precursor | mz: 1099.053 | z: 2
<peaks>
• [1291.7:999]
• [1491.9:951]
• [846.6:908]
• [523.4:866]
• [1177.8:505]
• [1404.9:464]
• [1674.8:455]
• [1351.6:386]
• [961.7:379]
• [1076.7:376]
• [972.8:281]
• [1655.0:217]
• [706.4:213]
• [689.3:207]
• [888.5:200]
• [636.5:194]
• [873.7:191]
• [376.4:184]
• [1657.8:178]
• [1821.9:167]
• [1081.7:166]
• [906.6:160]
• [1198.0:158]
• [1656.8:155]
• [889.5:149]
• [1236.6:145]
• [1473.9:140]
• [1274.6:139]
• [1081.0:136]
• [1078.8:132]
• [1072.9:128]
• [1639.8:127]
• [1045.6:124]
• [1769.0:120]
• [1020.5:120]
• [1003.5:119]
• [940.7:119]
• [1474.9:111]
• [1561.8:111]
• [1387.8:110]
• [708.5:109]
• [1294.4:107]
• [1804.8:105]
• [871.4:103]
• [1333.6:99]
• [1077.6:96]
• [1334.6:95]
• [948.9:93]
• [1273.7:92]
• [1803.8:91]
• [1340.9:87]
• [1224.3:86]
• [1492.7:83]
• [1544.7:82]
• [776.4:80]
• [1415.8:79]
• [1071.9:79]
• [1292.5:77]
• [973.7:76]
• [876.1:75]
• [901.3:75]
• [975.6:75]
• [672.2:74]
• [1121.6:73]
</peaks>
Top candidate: NDQANYSLNTDDPLIFK(+229.16)
Confidence: 99%
Alternative assignments: n/a
PTMs: a TMT 6/10/11-plex tag on K17
Calculated monoisotopic mass: 2196.0902 Da
Cleavages seen: 12 of 16
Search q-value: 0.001
Protein: Adenosine deaminase (ADA, P00813)
Position in protein: 285-301
Organism: Homo sapiens
Precursor neutral mass: 2196.091 Da
Order not shown by the fragments: N1-A4, P13-L14
Fragment ions: 1291.7 is y9 | 1491.9 is y11 | 846.6 is y5 | 523.4 is y2 | 1177.8 is y8 | 1404.9 is y10 | 1674.8 is b15 | 1351.6 is b12 | 961.7 is y6 | 1076.7 is y7 | 1655.0 is y12 | 706.4 is b6 | 689.3 is b6-NH3 | 888.5 is b8-H2O | 636.5 is y3 | 376.4 is y1 | 1657.8 is b15-NH3 | 1821.9 is b16 | 1656.8 is b15-H2O | 1236.6 is b11 | 1473.9 is y11-H2O | 1769.0 is y13 | 1020.5 is b9 | 1003.5 is b9-NH3 | 1561.8 is b14 | 1387.8 is y10-NH3 | 1333.6 is b12-H2O | 1077.6 is y7 isotope | 1273.7 is y9-H2O | 1803.8 is b16-H2O | 1492.7 is y11 isotope | 1544.7 is b14-NH3 | 776.4 is b7-NH3 | 1292.5 is y9 isotope | 876.1 is y13-H2O++ | 975.6 is y15-H2O++ | 1121.6 is b10

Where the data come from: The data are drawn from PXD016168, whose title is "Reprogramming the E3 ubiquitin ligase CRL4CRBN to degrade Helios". The origin of the sample is Homo sapiens. Conditions of this sample: run type: fraction series; strain: Jurkat; material: cells; health: T-cell acute lymphoblastic leukemia cell line; time: 4 hours; tmt channels: vehicle (DMSO) x3, ALV1 1 µM, ALV2 1 µM; fraction: 17. Digestion of the proteins employed trypsin. Spectra were acquired by CID fragmentation; the instrument was Orbitrap Fusion Lumos. Fragment tolerance: 0.5 m/z.